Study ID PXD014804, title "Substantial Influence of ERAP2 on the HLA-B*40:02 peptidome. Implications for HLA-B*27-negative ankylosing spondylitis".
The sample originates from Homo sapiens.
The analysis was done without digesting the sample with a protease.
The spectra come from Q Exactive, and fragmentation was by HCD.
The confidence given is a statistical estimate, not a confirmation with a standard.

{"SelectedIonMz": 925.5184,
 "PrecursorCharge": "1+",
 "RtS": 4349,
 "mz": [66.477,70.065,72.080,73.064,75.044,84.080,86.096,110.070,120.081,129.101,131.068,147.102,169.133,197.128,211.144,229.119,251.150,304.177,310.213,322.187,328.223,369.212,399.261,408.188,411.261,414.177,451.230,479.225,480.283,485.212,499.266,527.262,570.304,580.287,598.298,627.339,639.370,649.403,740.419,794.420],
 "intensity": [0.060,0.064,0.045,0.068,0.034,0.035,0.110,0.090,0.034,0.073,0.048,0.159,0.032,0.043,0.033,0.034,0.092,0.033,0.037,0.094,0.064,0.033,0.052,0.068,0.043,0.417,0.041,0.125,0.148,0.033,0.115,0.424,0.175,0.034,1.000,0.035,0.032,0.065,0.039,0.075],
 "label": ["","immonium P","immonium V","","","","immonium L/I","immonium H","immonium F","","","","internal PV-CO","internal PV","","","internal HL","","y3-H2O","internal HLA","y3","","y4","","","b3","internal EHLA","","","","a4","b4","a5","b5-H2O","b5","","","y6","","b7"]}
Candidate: FEHLAPVL
Confidence in the match: 99%
PTMs: none; Calculated monoisotopic mass: 924.5069 Da; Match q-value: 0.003; Residues the ladder does not order: F1-E2, P6-V7